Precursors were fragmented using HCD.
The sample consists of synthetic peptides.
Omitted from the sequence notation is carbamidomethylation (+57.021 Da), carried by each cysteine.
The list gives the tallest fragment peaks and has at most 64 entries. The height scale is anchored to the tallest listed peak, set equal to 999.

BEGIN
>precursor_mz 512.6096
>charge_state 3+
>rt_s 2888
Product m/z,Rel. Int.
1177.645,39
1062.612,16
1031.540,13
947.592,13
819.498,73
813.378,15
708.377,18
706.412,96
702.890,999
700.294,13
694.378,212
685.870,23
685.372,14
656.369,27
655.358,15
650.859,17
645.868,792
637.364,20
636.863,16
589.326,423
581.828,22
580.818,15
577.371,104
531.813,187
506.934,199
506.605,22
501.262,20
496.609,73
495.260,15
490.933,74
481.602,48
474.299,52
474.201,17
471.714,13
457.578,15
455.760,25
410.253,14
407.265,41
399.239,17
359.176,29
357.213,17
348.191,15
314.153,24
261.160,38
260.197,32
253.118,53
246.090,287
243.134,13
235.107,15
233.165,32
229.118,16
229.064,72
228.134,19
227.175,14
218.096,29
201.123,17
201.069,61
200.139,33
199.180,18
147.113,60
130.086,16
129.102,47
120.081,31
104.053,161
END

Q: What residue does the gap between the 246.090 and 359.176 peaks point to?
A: Observed difference: 113.086. Matching residue: leucine or isoleucine (L/I). Residue mass: 113.084.

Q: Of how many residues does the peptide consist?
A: The peptide is 13 residues long.

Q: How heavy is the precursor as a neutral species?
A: Take the m/z, subtract 1.00728, multiply what remains by 3, and you get 1534.807 Da.

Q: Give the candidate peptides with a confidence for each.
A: MNIDDKLEGLFLK
Conf.: near certain

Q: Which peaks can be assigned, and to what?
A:
imm(M)	104.053
imm(F)	120.081
y1-H2O	129.102
y1-NH3	130.086
y1	147.113
int(NI-CO)	200.139
int(ID-CO)	201.123
a2	218.096
int(NI)	228.134
b2-NH3	229.064
int(ID)	229.118
int(LF-CO)	233.165
int(LE)	243.134
b2	246.090
y2	260.197
int(LF)	261.160
int(DKL)	357.213
b3	359.176
y3	407.265
y7++	410.253
b8-NH3++	471.714
b4	474.201
y8++	474.299
prec-H2O+++	506.605
prec-NH3+++	506.934
y9++	531.813
y5	577.371
y10-NH3++	580.818
y10++	589.326
y11-H2O++	636.863
y11-H2O++ isotope	637.364
y11++	645.868
y12-NH3++	694.378
b6-NH3	700.294
y12++	702.890
y6	706.412
b7-NH3	813.378
y7	819.498
y8	947.592
y9	1062.612
y10	1177.645

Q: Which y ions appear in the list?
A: y1, y2, y3, y5, y6, y7, y8, y9, y10, y11 and y12.